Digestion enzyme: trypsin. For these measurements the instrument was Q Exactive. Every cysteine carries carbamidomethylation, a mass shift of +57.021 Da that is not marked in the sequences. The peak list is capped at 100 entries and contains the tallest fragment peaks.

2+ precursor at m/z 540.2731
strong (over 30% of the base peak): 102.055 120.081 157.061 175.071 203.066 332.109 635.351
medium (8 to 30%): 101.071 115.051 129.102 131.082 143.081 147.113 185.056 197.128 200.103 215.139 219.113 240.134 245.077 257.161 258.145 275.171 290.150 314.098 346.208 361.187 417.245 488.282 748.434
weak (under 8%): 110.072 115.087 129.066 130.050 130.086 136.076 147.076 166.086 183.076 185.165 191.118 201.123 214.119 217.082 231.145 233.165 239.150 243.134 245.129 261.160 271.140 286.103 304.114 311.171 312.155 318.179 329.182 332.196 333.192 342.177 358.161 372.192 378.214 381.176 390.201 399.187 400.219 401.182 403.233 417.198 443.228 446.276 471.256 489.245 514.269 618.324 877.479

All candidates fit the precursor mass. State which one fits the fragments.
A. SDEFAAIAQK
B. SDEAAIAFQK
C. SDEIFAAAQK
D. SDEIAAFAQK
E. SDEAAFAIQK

Best fit: C
b and y ions matched in the spectrum: 7 for A, 6 for B, 11 for C, 9 for D and 6 for E.

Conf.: 99%
Annotation:
147.113,y1
275.171,y2
346.208,y3
417.245,y4
488.282,y5
635.351,y6
318.179,y6(2+)
748.434,y7
877.479,y8
203.066,b2
332.109,b3
129.102,y1-H2O
130.086,y1-NH3
257.161,y2-H2O
258.145,y2-NH3
329.182,y3-NH3
400.219,y4-NH3
471.256,y5-NH3
618.324,y6-NH3
185.056,b2-H2O
314.098,b3-H2O
175.071,a2
304.114,a3
115.087,internal-AA-CO
143.081,internal-AA
191.118,internal-FA-CO
200.103,internal-AQ
214.119,internal-AAA
215.139,internal-EI-CO
217.082,internal-DE-CO
219.113,internal-FA
233.165,internal-IF-CO
243.134,internal-EI
245.077,internal-DE
261.160,internal-IF
271.140,internal-AAQ
290.150,internal-FAA
332.196,internal-IFA
342.177,internal-AAAQ
358.161,internal-DEI
361.187,internal-FAAA
372.192,internal-EIF-H2O
390.201,internal-EIF
403.233,internal-IFAA
101.071,Q immonium
102.055,E immonium
120.081,F immonium